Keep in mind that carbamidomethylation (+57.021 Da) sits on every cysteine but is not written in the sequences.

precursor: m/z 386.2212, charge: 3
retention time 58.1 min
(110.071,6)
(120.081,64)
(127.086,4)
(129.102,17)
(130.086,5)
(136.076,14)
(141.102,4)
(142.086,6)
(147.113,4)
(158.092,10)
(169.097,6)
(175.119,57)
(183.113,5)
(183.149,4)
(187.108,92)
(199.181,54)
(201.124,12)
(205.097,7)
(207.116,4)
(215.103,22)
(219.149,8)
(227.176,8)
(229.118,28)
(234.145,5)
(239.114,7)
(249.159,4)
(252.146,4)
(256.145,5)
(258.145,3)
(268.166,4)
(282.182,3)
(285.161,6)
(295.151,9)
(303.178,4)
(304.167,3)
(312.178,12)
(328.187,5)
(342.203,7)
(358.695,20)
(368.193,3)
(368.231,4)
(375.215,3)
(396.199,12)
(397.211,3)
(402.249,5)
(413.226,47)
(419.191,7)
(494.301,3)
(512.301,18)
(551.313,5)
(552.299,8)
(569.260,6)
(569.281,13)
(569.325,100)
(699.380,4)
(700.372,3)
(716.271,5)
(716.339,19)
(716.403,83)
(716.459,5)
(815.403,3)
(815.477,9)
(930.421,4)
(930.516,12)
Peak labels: 110.07 (Imm-H), 120.08 (Imm-F), 158.09 (y1-NH3), 175.12 (y1), 183.11 (int. VT-H2O), 187.11 (int. DV-CO), 199.18 (a2), 201.12 (int. VT), 205.10 (int. FG), 207.12 (y3^2), 215.10 (int. DV), 227.18 (b2), 229.12 (int. ID), 239.11 (int. TH), 258.15 (int. GVT), 285.16 (y5^2), 295.15 (y2-NH3), 304.17 (int. VFG), 312.18 (y2), 328.19 (int. IDV), 342.20 (b3), 358.70 (y6^2), 396.20 (y3-NH3), 413.23 (y3), 419.19 (int. DVFG)
What it could be:
* IIDVFGVTHR 0.99
PTMs: none | Chemical formula: C53H85N15O14 | Precursor error: +1.5 ppm | Explained intensity: 55% | Order not shown by the fragments: G6-V7

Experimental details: organism=Homo sapiens. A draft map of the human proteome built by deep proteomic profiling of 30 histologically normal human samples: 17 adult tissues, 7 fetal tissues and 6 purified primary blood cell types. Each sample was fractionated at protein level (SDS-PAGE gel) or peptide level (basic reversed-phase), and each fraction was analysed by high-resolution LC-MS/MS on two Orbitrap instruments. Conditions of this sample: clinical group: histologically normal; time: adult; material: adrenal gland; extract: SDS-PAGE gel protein fractionation; method: gel fractionation, LTQ Orbitrap Elite; fraction: 17. Fragmentation: HCD.